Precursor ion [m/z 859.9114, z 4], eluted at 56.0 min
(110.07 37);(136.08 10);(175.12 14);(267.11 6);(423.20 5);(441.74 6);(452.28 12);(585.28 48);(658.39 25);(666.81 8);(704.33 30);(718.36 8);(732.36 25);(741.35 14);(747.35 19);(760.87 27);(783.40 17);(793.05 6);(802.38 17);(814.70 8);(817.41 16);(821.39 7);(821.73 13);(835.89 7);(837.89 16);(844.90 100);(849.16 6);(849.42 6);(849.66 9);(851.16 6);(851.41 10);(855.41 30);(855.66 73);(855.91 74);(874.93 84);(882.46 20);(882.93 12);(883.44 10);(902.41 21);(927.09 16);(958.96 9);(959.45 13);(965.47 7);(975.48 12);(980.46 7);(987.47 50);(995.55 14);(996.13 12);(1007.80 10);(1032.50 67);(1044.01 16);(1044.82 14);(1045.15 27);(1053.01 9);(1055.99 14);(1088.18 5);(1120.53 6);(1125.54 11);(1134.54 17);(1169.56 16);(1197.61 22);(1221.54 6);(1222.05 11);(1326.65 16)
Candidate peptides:
1. [+304.2054]-FW[+15.9949]EVISDEHGIDPTGTYHGDSDLQLER, likely, 75%
Labelled peaks: {"110.07": "imm. H", "136.08": "imm. Y", "175.12": "y1", "267.11": "internal-EH", "423.20": "internal-HGID", "452.28": "b1", "585.28": "y10(2+)", "658.39": "y5", "666.81": "y11(2+)", "704.33": "y19(3+)", "732.36": "b9(2+)", "747.35": "y20(3+)", "760.87": "b10(2+)", "783.40": "b3", "802.38": "b18(3+)", "814.70": "y22(3+)", "817.41": "b11(2+)", "821.39": "b19(3+)", "821.73": "b19(3+) iso1", "835.89": "y15-H2O(2+)", "844.90": "y15(2+)", "855.41": "precursor-H2O(4+)", "855.66": "precursor-NH3(4+)", "855.91": "precursor-NH3(4+) iso1", "874.93": "b12(2+)", "882.46": "b4", "902.41": "y16(2+)", "927.09": "b22(3+)", "958.96": "y17(2+)", "959.45": "y17(2+) iso1", "975.48": "y8", "987.47": "y18(2+)", "995.55": "b5", "1032.50": "y9", "1044.01": "b16-H2O(2+)", "1053.01": "b16(2+)", "1055.99": "y19(2+)", "1088.18": "b26(3+)", "1125.54": "b17-H2O(2+)", "1134.54": "b17(2+)", "1169.56": "y10", "1197.61": "b7", "1221.54": "y22(2+)", "1222.05": "y22(2+) iso1", "1326.65": "b8"}

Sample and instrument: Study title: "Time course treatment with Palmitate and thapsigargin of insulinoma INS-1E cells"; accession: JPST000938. Source organism: Rattus rattus. Recorded for this sample: material: INS-1E insulinoma cells; strain: INS-1E. Protease used: trypsin. The spectra come from LTQ Orbitrap Velos, and fragmentation was by HCD.